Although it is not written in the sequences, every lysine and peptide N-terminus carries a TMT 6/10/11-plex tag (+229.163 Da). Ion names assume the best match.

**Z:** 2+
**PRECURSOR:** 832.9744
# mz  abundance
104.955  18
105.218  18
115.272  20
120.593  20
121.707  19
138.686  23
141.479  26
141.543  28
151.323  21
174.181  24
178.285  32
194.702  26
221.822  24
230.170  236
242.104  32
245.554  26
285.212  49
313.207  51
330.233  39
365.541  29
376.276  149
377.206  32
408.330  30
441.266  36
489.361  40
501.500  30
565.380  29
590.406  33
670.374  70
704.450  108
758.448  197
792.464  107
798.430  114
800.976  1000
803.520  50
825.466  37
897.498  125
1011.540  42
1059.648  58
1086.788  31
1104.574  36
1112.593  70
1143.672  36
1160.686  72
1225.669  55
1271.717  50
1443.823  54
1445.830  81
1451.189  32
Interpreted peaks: y1 at 376.28, y2 at 489.36, y3 at 590.41, y4 at 704.45, y5 at 803.52, y8 at 1160.69, b1 at 377.21, y9-NH3 at 1271.72, b2-CH4SO at 441.27, b4-CH4SO at 670.37, b5-CH4SO at 798.43, b6-CH4SO at 897.50, b7-CH4SO at 1011.54, b8-CH4SO at 1112.59, b9-CH4SO at 1225.67, parent-CH4SO(2+) at 800.98, tag ion at 230.17
Likeliest peptide: M(+15.99)QTQQVNTLK
Match confidence: secure, 99%
Alternatives: n/a
Molecular formula: C65[13C]8H127N17[15N]2O22S
Calculated monoisotopic mass: 1663.9333 Da
Precursor error: +0.6 ppm
Cleavages seen: 7 of 9
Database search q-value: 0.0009

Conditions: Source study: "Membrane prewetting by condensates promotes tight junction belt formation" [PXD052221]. Taxonomy: Canis lupus familiaris. Recorded for this sample: strain: MDCK-II. Protease: trypsin. Source instrument: Orbitrap Fusion Lumos.